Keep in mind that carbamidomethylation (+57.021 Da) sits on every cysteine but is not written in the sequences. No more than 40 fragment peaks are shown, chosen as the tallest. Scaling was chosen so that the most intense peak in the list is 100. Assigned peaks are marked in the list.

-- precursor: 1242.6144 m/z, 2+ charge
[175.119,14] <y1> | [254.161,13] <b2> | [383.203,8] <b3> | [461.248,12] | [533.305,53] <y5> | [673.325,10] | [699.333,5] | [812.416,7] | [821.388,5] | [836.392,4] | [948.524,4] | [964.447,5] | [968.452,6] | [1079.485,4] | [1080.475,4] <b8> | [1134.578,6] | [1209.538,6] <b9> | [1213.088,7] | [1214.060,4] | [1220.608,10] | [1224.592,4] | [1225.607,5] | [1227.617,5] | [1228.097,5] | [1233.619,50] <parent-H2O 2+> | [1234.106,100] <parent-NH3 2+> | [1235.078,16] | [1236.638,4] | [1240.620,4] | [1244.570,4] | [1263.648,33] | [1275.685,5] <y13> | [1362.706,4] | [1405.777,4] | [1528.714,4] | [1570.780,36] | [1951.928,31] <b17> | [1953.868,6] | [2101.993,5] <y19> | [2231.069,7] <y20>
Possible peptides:
1) RPESYWFNEVGTVASIDTSGIR 90%
Calculated mass: 2483.2081 Da
Precursor error: +2.5 ppm
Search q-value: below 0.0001
Order not fixed by the main ion series: R1-P2, S4-N8, V10-D17, T18-I21

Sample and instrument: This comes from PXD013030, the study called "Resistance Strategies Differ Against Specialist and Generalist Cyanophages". The sample: organism: Synechococcus; treatment: cyanophage infection. Proteins were cut into peptides with trypsin. Note that the data were acquired on Q Exactive with HCD fragmentation.